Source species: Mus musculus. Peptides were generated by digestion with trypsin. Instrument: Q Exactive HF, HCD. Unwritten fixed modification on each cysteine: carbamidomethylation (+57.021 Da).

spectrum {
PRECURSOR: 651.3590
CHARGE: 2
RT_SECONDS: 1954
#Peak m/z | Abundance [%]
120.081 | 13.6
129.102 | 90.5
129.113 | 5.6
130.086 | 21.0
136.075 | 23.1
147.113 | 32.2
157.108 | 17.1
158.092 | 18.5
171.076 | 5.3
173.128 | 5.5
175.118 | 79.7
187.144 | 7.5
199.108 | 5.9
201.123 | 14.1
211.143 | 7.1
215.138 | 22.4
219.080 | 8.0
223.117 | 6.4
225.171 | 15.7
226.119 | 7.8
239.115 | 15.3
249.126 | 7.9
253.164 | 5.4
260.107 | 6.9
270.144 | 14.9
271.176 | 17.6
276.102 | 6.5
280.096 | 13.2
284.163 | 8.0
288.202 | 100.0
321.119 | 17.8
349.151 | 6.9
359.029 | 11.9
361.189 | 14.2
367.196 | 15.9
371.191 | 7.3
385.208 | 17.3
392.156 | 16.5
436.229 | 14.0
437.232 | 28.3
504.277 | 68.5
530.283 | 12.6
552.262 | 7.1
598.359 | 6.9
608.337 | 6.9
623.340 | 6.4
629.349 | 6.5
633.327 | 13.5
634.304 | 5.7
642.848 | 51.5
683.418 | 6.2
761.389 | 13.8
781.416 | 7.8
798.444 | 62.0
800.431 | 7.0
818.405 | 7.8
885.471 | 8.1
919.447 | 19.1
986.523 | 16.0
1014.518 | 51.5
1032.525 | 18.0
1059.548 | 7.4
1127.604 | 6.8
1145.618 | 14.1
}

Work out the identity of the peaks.
  129.113 a1
  157.108 y1-H2O
  158.092 y1-NH3
  175.118 y1
  187.144 internal-IT-CO
  215.138 internal-IT
  253.164 b2-NH3
  271.176 y2-NH3
  288.202 y2
  504.277 y4
  642.848 parent-NH3(2+)
  683.418 b7
  781.416 b8-NH3
  798.444 b8
  818.405 y8
  885.471 b9
  919.447 y9
  986.523 a10
  1014.518 b10
  1032.525 y10
  1127.604 b11
  1145.618 y11

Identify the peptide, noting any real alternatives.
RLITGAADSELR
Match probability: 0.99

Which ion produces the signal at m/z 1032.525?
m/z 1032.525 is due to y10, that is, the last 10 residues (ITGAADSELR), charge 1+.

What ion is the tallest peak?
The ion y2 gives the peak at m/z 288.202; it corresponds to the last 2 residues (LR), charge 1+.